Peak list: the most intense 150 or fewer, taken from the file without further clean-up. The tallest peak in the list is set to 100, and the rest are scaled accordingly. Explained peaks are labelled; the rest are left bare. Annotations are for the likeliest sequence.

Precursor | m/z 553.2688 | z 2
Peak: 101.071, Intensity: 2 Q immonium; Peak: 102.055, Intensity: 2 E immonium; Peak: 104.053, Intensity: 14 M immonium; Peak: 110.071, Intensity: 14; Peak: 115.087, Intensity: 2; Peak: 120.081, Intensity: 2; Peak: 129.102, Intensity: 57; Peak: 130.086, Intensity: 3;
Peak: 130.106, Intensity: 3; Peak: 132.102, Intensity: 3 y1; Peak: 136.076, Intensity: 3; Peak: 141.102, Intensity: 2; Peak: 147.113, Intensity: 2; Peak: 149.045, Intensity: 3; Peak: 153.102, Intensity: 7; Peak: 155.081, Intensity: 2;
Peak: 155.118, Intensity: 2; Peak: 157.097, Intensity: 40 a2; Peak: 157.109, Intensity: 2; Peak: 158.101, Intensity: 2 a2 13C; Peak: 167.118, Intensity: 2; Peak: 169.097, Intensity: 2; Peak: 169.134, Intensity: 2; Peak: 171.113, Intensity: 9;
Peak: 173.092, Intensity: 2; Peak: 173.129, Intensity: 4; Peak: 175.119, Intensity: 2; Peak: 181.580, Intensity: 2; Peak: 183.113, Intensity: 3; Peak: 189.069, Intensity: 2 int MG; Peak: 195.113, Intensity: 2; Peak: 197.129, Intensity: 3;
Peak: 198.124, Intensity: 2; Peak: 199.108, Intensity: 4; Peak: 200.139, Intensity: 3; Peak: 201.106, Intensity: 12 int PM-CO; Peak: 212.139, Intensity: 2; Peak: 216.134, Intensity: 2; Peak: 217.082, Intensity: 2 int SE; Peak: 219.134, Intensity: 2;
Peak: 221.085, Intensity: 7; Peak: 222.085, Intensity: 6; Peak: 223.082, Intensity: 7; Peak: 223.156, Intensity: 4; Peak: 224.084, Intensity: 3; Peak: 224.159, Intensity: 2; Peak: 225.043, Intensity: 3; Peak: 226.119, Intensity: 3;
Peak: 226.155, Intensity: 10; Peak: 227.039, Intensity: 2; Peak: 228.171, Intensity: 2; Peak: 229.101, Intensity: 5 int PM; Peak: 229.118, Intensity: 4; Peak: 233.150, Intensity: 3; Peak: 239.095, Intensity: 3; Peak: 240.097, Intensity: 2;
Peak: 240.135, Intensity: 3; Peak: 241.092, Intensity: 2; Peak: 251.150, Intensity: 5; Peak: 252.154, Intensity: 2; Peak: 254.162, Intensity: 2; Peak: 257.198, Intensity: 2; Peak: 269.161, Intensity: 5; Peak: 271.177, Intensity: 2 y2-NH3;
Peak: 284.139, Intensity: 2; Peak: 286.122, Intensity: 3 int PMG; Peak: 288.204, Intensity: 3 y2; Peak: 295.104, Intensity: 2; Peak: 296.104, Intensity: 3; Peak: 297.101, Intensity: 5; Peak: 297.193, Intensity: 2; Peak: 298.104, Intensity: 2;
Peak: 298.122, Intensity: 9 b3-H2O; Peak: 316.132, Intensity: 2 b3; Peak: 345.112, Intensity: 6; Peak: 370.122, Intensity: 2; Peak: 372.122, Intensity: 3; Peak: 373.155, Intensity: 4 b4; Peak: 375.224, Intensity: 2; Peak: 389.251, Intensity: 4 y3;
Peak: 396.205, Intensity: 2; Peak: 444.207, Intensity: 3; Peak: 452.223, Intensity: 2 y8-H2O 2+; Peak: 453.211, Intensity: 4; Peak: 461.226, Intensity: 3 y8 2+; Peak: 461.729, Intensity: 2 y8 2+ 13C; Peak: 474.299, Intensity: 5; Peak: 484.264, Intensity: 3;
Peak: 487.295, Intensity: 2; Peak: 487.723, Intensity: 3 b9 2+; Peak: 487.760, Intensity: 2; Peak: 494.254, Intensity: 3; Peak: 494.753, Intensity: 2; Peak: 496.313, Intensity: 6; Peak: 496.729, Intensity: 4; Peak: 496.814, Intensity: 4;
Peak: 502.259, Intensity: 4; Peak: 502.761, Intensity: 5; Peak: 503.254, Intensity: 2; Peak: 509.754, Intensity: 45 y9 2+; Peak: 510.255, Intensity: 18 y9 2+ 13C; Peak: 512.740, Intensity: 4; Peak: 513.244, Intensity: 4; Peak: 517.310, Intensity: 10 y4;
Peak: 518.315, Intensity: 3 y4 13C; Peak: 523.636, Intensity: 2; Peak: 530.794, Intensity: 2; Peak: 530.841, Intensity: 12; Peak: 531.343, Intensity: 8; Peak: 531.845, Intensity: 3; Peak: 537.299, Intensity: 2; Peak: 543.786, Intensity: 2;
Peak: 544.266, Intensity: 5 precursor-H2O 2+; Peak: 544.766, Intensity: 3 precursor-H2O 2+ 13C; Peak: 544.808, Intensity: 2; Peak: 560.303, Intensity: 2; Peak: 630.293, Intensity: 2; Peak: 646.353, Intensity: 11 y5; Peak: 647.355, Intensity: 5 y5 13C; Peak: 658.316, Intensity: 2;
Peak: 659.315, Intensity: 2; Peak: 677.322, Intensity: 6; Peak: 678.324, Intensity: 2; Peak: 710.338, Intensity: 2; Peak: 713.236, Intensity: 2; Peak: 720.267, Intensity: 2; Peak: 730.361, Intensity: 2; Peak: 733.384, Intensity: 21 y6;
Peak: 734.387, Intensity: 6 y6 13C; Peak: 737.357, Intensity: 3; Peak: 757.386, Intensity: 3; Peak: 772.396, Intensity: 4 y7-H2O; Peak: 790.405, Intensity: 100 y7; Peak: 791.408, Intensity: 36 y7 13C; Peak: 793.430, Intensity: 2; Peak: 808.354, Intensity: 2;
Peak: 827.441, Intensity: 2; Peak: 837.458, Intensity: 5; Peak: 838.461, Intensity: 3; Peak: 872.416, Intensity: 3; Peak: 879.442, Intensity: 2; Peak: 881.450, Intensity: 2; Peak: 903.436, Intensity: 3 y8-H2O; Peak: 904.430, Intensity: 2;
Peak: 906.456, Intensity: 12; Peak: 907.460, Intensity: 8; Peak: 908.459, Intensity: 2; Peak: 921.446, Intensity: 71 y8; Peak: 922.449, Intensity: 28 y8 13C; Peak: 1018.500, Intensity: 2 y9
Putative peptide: SPMGSEQTRL (high, 99%)
Error: -0.3 ppm
Bonds covered: 9 of 9
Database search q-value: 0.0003
Protein: Engulfment and cell motility protein 3 (ELMO3, Q96BJ8)
Location: 664-673
Protein's organism: Homo sapiens
Neutral mass: 1104.523 Da

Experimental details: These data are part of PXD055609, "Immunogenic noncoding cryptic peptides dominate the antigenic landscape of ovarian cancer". Organism of origin: Homo sapiens. Recorded for this sample: clinical group: metastatic ovarian cancer; extract: HLA class I immunopeptidome. There was no protease digestion in this experiment. Instrument: Orbitrap Eclipse (fragmentation by HCD).